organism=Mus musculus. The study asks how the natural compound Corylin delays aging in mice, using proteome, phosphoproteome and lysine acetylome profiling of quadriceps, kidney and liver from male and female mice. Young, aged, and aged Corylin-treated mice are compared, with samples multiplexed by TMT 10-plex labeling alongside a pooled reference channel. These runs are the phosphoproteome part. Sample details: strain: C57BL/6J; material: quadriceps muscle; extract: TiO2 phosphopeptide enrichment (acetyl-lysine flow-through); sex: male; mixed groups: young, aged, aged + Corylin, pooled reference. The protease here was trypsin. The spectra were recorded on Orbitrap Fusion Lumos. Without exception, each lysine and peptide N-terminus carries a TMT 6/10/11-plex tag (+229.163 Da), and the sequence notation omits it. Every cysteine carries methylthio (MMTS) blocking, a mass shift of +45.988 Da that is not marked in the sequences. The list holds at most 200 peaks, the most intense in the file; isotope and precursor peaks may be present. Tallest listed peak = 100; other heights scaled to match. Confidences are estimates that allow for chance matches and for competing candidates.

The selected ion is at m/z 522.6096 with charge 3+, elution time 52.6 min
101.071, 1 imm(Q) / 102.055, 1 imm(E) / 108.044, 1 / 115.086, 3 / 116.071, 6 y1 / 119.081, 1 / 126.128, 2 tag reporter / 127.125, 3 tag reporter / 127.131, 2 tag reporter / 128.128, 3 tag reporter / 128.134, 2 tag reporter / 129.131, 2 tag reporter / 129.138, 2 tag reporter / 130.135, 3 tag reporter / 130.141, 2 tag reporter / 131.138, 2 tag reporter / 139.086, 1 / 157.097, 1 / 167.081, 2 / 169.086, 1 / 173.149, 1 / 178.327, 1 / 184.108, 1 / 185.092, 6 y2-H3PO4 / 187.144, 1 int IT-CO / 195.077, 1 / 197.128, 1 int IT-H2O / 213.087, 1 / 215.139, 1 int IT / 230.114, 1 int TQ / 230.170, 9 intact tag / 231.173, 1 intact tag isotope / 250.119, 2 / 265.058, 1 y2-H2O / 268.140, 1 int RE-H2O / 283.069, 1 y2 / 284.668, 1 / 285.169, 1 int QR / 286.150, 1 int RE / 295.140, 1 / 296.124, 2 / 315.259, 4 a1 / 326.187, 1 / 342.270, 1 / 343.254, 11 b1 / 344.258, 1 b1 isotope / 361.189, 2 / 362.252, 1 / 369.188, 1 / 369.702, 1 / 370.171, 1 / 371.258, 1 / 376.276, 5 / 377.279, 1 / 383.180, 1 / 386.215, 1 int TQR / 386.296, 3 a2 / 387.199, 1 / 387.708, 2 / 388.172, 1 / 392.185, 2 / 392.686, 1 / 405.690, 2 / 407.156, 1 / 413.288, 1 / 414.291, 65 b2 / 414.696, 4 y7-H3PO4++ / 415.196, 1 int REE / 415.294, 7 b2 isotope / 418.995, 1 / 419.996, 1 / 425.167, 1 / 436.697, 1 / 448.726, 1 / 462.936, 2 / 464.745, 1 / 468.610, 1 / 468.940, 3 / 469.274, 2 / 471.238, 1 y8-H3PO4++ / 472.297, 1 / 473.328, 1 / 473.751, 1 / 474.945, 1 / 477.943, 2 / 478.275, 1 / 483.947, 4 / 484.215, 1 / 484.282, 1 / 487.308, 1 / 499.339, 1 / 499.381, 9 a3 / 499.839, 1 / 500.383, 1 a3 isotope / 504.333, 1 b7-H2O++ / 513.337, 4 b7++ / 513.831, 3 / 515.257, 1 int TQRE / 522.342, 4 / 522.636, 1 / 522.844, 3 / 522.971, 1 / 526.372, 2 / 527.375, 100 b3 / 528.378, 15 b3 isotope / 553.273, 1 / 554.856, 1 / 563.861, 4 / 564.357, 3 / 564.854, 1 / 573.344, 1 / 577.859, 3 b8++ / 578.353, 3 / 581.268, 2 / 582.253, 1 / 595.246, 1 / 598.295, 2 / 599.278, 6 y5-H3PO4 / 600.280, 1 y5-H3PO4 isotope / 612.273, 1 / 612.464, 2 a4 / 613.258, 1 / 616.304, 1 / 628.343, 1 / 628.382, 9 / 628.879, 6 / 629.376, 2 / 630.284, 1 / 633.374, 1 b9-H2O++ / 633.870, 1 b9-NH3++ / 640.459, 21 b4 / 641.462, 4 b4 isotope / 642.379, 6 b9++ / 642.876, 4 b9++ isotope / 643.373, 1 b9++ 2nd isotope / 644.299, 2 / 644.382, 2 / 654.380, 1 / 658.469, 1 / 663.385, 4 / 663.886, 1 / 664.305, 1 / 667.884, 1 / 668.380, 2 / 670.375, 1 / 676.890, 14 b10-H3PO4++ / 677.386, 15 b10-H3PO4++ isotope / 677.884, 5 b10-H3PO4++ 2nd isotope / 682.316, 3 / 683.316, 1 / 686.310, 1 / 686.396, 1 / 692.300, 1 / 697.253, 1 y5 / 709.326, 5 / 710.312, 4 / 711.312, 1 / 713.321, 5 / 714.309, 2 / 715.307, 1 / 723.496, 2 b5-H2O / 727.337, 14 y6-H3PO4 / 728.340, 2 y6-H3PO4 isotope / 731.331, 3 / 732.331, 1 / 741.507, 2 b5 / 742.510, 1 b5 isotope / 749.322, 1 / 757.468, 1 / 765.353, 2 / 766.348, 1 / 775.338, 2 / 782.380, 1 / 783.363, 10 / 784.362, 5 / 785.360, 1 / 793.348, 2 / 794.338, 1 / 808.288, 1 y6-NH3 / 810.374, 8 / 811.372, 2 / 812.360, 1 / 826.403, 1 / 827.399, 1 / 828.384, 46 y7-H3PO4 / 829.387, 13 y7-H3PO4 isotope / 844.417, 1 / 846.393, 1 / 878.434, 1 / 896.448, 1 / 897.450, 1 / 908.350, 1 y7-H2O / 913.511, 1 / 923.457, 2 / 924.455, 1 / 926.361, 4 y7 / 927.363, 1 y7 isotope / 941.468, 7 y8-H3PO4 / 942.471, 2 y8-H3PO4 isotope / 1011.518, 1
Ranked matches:
1) IAIITQREES[Phospho]P, probability 99%
Modified residues: phosphorylation on S10
Chemical formula: C62[13C]4H114N16[15N]O24P
Calculated mass: 1564.8065 Da
Mass error: +0.3 ppm
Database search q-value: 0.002
Taxon: Mus musculus
Termini: one end was not made by the enzyme
Order not fixed by the main ion series: none